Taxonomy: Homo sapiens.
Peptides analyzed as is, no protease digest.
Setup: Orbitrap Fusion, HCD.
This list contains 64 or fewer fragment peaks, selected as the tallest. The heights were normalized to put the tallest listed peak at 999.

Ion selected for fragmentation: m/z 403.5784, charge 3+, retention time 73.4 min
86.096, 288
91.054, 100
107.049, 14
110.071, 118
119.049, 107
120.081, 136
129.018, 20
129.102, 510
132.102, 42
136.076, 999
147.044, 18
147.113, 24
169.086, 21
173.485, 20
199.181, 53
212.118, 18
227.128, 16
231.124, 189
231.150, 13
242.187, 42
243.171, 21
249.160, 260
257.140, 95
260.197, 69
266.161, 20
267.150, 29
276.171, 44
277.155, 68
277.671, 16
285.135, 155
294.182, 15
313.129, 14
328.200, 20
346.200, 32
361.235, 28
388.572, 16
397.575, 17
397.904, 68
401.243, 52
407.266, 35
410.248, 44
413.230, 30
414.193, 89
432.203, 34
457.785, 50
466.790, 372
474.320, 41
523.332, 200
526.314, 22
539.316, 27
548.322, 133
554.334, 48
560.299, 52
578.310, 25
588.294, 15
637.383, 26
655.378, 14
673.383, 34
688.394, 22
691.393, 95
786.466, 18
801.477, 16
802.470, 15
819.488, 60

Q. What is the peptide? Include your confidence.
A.
1. YLLKHFFKL	near certain

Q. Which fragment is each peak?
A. 86.096 is imm(L/I), 110.071 is imm(H), 120.081 is imm(F), 132.102 is y1, 136.076 is imm(Y), 242.187 is y2-H2O, 243.171 is y2-NH3, 249.160 is a2, 257.140 is int(HF-CO), 260.197 is y2, 266.161 is int(KH), 276.171 is int(FK), 277.155 is b2, 277.671 is y4^2, 285.135 is int(HF), 328.200 is b5^2, 346.200 is y5^2, 397.575 is parent-H2O^3, 397.904 is parent-NH3^3, 407.266 is y3, 410.248 is y6^2, 413.230 is int(KHF), 432.203 is int(HFF), 466.790 is y7^2, 523.332 is y8^2, 526.314 is int(LKHF), 539.316 is b8^2, 554.334 is y4, 560.299 is int(KHFF), 637.383 is b5-H2O, 691.393 is y5, 819.488 is y6

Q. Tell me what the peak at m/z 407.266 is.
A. You are looking at y3 at m/z 407.266, which corresponds to the last 3 residues (FKL), charge 1+.

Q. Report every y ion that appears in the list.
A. y1, y2, y3, y4, y5, y6, y7 and y8.